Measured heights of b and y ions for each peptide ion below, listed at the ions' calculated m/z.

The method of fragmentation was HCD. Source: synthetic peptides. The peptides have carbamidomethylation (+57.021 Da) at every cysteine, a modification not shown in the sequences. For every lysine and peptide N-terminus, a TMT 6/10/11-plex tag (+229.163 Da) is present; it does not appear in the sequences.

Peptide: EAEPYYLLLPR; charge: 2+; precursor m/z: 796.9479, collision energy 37
175.119;19 <y1+> / 272.172;50 <y2+> / 359.213;63 <b1+>
385.256;15 <y3+> / 430.250;42 <b2+> / 498.340;10 <y4+>
559.292;100 <b3+> / 611.424;9 <y5+> / 656.345;10 <b4+>
774.487;9 <y6+> / 819.409;65 <b5+> / 937.551;5 <y7+>
982.472;60 <b6+> / 1034.603;90 <y8+> / 1095.556;41 <b7+>
1163.646;14 <y9+> / 1208.640;23 <b8+> / 1234.683;35 <y10+>
1321.724;8 <b9+> / 1418.777;7 <b10+>

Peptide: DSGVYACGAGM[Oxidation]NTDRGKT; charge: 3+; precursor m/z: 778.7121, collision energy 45
120.066;3 <y1+> / 345.197;48 <b1+> / 345.727;32 <y4++>
403.240;17 <y5++> / 432.229;24 <b2+> / 477.323;7 <y2+>
489.251;72 <b3+> / 534.345;31 <y3+> / 588.319;100 <b4+>
690.446;15 <y4+> / 751.382;65 <b5+> / 805.473;6 <y5+>
822.419;32 <b6+> / 982.450;8 <b7+> / 1039.472;11 <b8+>
1167.530;5 <b10+>

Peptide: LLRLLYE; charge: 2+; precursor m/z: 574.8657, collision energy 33
148.060;24 <y1+> / 311.124;84 <y2+> / 343.254;27 <b1+>
363.265;16 <b4++> / 419.807;57 <b5++> / 424.208;3 <y3+>
456.338;11 <b2+> / 501.339;100 <b6++> / 612.439;5 <b3+>
693.393;8 <y5+> / 806.477;22 <y6+> / 838.608;10 <b5+>

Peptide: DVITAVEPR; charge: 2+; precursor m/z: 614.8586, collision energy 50
175.119;100 <y1+> / 272.172;67 <y2+> / 345.197;51 <b1+>
401.214;40 <y3+> / 444.266;34 <b2+> / 500.283;1 <y4+>
557.350;18 <b3+> / 571.320;1 <y5+> / 658.397;15 <b4+>
672.367;2 <y6+> / 729.434;9 <b5+> / 828.503;2 <b6+>
884.520;2 <y8+>

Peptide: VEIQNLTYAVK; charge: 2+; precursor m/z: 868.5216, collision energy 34
329.239;54 <b1+> / 376.276;100 <y1+> / 458.281;84 <b2+>
475.344;41 <y2+> / 546.381;41 <y3+> / 571.365;44 <b3+>
699.424;33 <b4+> / 709.445;28 <y4+> / 810.492;38 <y5+>
813.467;31 <b5+> / 923.576;14 <y6+> / 926.551;25 <b6+>
1027.599;17 <b7+> / 1037.619;18 <y7+> / 1165.678;21 <y8+>
1190.662;11 <b8+> / 1261.699;18 <b9+> / 1278.762;12 <y9+>
1360.767;13 <b10+> / 1407.804;13 <y10+>

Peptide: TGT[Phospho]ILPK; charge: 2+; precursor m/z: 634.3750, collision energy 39
331.218;11 <b1+> / 376.276;15 <y1+> / 388.239;10 <b2+>
473.328;100 <y2+> / 699.497;6 <y4+> / 795.422;2 <b5+>

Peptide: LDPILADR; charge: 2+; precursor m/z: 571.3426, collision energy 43
175.119;70 <y1+> / 290.146;4 <y2+> / 343.254;17 <b1+>
361.183;4 <y3+> / 458.281;80 <b2+> / 474.267;5 <y4+>
555.334;17 <b3+> / 587.351;2 <y5+> / 668.418;23 <b4+>
684.404;100 <y6+> / 781.502;6 <b5+> / 799.431;4 <y7+>
852.539;2 <b6+> / 967.566;4 <b7+>

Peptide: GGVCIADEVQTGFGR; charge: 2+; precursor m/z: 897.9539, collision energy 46
175.119;47 <y1+> / 232.140;14 <y2+> / 287.192;37 <b1+>
344.213;77 <b2+> / 379.209;9 <y3+> / 436.230;20 <y4+>
443.282;68 <b3+> / 537.278;13 <y5+> / 603.312;100 <b4+>
665.337;6 <y6+> / 716.396;26 <b5+> / 764.405;14 <y7+>
787.433;14 <b6+> / 893.448;24 <y8+> / 902.460;56 <b7+>
1008.474;2 <y9+> / 1031.503;19 <b8+> / 1079.512;3 <y10+>
1130.571;2 <b9+> / 1192.596;1 <y11+>

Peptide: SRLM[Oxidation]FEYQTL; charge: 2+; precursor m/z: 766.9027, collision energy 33
132.102;19 <y1+> / 233.150;55 <y2+> / 317.202;4 <b1+>
361.208;9 <y3+> / 440.749;1 <b5++> / 505.271;40 <b6++>
524.271;3 <y4+> / 586.387;4 <b3+> / 586.802;27 <b7++>
650.831;100 <b8++> / 701.355;55 <b9++> / 733.423;3 <b4+>
1009.534;12 <b6+> / 1172.597;12 <b7+> / 1300.656;9 <b8+>

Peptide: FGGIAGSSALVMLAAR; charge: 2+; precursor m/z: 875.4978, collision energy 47
175.119;100 <y1+> / 246.156;16 <y2+> / 317.193;17 <y3+>
377.239;41 <b1+> / 430.277;15 <y4+> / 434.260;45 <b2+>
491.282;93 <b3+> / 561.318;13 <y5+> / 604.366;71 <b4+>
660.386;7 <y6+> / 675.403;35 <b5+> / 732.424;26 <b6+>
773.470;5 <y7+> / 819.456;17 <b7+> / 844.507;7 <y8+>
906.488;29 <b8+> / 931.539;6 <y9+> / 977.525;41 <b9+>
1018.571;2 <y10+> / 1075.593;5 <y11+> / 1090.609;17 <b10+>
1146.630;6 <y12+> / 1189.678;3 <b11+> / 1373.757;5 <y15+>
1575.877;2 <b15+>